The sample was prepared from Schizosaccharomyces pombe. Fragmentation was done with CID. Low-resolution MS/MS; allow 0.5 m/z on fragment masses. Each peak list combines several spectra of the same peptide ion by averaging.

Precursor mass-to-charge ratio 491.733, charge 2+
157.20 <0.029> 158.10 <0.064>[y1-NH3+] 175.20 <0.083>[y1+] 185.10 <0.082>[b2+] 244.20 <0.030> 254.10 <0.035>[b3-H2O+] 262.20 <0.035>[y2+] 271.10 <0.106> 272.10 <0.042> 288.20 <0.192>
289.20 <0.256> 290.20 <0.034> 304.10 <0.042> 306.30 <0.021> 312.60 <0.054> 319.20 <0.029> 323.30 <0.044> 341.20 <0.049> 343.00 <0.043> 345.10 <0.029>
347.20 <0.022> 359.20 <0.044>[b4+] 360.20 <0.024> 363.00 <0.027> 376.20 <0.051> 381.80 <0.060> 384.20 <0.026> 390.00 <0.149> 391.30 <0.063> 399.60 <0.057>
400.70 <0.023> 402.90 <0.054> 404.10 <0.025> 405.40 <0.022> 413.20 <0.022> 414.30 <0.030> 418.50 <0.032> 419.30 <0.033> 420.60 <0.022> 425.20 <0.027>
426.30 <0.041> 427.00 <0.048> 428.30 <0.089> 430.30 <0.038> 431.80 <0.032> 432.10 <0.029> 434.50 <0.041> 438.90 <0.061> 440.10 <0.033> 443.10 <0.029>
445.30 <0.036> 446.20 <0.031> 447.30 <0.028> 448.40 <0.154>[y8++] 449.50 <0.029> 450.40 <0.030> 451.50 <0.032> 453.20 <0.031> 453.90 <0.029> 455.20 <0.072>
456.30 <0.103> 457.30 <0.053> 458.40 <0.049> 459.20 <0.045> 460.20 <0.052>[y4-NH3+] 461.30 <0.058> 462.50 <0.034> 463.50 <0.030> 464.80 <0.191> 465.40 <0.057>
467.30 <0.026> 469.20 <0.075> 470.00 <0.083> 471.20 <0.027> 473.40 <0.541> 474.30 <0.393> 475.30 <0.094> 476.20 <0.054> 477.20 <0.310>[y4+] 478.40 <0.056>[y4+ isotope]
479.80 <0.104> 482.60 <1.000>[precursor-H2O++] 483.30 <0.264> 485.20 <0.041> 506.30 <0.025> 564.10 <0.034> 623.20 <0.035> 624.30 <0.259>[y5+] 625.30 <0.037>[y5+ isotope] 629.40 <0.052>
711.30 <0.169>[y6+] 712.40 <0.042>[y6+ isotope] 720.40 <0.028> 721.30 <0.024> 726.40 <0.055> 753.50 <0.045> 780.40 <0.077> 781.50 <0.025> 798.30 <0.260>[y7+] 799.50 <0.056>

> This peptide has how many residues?
9 residues long.

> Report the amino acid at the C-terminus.
The residue is arginine (R).

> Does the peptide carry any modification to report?
No modification to report.

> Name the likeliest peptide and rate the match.
SPSSFSQSR
Probability: 0.99

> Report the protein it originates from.
GYF domain-containing protein mpd2 (mpd2, O36025), residues 193 to 201.

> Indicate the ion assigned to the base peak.
At m/z 482.60 the ion is precursor-H2O++, which denotes the whole peptide after loss of water.

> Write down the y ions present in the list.
y1, y2, y4, y5, y6, y7 and y8.

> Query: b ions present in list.
b2 and b4.